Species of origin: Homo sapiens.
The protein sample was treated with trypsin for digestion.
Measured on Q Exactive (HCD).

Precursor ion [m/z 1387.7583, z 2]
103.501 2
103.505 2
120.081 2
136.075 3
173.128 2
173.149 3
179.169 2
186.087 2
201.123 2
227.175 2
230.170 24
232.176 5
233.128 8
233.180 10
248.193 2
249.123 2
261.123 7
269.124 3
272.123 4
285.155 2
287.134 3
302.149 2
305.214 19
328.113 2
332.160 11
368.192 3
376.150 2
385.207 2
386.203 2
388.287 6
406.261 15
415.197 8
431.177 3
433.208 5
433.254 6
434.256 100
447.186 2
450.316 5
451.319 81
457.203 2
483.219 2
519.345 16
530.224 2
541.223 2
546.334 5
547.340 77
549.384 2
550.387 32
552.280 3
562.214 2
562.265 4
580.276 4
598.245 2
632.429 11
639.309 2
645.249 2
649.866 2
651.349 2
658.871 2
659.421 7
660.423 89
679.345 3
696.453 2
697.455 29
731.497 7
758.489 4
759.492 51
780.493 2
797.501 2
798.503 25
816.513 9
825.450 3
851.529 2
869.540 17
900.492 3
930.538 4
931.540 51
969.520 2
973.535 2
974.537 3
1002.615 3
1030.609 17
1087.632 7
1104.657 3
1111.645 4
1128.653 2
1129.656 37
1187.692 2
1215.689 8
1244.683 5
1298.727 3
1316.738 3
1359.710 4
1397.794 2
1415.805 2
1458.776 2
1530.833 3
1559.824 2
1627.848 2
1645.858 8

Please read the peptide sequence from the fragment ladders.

The uncharged mass of the precursor at m/z 1387.7583 (2+) is 2773.502 Da.

y series, read from the C-terminus, starting from water plus a proton (19.018):
y1 451.319: +432.301 = K(+304.21)
y2 550.387: +99.068 = V
y3 697.455: +147.068 = F
y4 798.503: +101.048 = T
y5 869.540: +71.037 = A
y7 1129.656: +260.116 = possibly L/I + M(+15.99), or P + Y
y8 1244.683: +115.027 = D
y9 1359.710: +115.027 = D
y10 1458.776: +99.066 = V
y11 1559.824: +101.048 = T
How far from the last y ion to MH+? 1214.69 = residues not identified by this step

Series: b; read from: N-terminus; start: a proton (1.007):
b1 434.256: +433.249 = E with the terminal +304.21
b2 547.340: +113.084 = L/I
b3 660.423: +113.083 = L/I
b4 759.492: +99.069 = V
b5 816.513: +57.021 = G
b6 931.540: +115.027 = D
b7 1030.609: +99.069 = V
b8 1087.632: +57.023 = G
b9 1215.689: +128.057 = Q
b10 1316.738: +101.049 = T
b11 1415.805: +99.067 = V
b12 1530.833: +115.028 = D
b13 1645.858: +115.025 = D

Reading, N- to C-terminus: (tmtpro)-ELLVGDVGQTVDD[gap 260.116]ATFVK(tmtpro) (unresolved stretches are given as masses). Read L as L or I.

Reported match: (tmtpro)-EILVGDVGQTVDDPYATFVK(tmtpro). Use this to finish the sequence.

- PY: calculated 260.116, observed 260.116
The whole peptide comes to 2773.504 Da, against 2773.502 measured.

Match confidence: near certain
Ion assignments: 120.081 imm F, 136.075 imm Y, 173.128 TV-CO internal, 186.087 GQ internal, 201.123 TV internal, 227.175 IL internal, 233.128 PY-CO internal, 249.123 TF internal, 261.123 PY internal, 269.124 GQT-H2O internal, 272.123 VGD internal, 285.155 VGQ internal, 287.134 GQT internal, 305.214 whole tag, 328.113 DDP internal, 332.160 PYA internal, 376.150 DPY internal, 385.207 LVGD internal, 386.203 VGQT internal, 406.261 a1, 431.177 TVDD internal, 433.208 PYAT internal, 434.256 b1, 447.186 DPYA internal, 451.319 y1, 519.345 a2, 547.340 b2, 550.387 y2, 580.276 PYATF internal, 632.429 a3, 660.423 b3, 679.345 PYATFV internal, 697.455 y3, 731.497 a4, 759.492 b4, 780.493 y4-H2O, 798.503 y4, 816.513 b5, 851.529 y5-H2O, 869.540 y5, 931.540 b6, 1002.615 a7, 1030.609 b7, 1087.632 b8, 1111.645 y7-H2O, 1129.656 y7, 1187.692 a9, 1215.689 b9, 1244.683 y8, 1298.727 b10-H2O, 1316.738 b10, 1359.710 y9, 1397.794 b11-H2O, 1415.805 b11, 1458.776 y10, 1530.833 b12, 1559.824 y11, 1627.848 b13-H2O, 1645.858 b13